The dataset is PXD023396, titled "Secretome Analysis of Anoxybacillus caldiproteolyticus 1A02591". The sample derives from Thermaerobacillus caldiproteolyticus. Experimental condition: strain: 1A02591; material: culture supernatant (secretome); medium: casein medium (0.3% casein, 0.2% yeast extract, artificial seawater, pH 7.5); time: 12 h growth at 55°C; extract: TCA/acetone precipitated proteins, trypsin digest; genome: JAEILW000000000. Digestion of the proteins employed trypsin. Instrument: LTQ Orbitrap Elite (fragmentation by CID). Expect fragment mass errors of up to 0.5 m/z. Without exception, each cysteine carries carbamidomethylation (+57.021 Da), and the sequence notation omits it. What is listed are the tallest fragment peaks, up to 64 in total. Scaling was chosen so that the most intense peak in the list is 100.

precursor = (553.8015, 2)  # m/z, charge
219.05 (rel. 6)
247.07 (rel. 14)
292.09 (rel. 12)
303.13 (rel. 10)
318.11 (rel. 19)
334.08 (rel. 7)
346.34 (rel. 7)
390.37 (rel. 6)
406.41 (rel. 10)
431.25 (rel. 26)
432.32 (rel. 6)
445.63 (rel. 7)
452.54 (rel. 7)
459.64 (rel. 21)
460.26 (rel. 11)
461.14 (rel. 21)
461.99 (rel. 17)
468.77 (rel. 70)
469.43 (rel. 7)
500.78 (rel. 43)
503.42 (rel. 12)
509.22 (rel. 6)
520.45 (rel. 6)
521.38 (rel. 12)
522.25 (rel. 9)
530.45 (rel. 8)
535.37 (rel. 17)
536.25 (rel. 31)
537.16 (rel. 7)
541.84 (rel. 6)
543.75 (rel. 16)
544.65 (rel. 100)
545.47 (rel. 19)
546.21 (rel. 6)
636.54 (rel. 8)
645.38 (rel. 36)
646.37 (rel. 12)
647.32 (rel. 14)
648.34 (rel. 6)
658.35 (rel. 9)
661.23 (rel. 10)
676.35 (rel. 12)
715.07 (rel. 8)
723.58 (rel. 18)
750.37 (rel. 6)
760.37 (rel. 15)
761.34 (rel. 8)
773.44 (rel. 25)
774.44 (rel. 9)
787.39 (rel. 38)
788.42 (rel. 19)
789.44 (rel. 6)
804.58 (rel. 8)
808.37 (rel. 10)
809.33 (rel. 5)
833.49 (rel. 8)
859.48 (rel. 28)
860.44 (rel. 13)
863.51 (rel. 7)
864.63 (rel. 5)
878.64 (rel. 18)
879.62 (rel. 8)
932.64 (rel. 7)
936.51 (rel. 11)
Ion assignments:
- 303.13: y2
- 431.25: y3
- 645.38: y5
- 773.44: y6
- 936.51: y7
- 468.77: y7++
- 334.08: b3
- 676.35: b6
- 804.58: b7
- 932.64: b8
- 546.21: b5-NH3
- 658.35: b6-H2O
- 787.39: b7-NH3
- 544.65: prec-H2O++
- 432.32: y3 iso1
- 646.37: y5 iso1
- 774.44: y6 iso1
- 788.42: b7-NH3 iso1
Best match: AVYQTIQQR (99%)
Modified residues: none; Formula: C48H79N15O15; Theoretical neutral mass: 1105.5880 Da; Matched intensity: 42%; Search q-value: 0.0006; Species: Thermaerobacillus caldiproteolyticus